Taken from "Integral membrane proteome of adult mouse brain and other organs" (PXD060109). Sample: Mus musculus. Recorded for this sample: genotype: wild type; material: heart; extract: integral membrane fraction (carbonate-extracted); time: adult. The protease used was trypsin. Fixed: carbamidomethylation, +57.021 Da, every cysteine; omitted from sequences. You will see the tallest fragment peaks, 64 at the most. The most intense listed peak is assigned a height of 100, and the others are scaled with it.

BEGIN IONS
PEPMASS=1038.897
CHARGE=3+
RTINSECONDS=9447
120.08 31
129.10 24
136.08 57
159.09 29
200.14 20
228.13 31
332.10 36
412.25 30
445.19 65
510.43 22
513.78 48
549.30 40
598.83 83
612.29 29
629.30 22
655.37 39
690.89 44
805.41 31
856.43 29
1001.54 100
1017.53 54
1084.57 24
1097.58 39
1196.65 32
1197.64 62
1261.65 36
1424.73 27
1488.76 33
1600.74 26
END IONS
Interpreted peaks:
y7 805.41
y9 1001.54
y11 1261.65
y14 1488.76
b3 332.10
b4 445.19
b6 629.30
b9 856.43
b12 1097.58
b13 1196.65
y1-H2O 129.10
y10-CH4SO 1084.57
b6-NH3 612.29
internal GAV 228.13
imm(F) 120.08
Best hit: NCGLIAGAVIGAVLAVFGGILM(ox)PVGDMLIEK, 0.85
Modified residues: oxidation on M22; Calculated monoisotopic mass: 3113.6691 Da; Matched intensity: 49%; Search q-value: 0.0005; Measured neutral mass: 3113.669 Da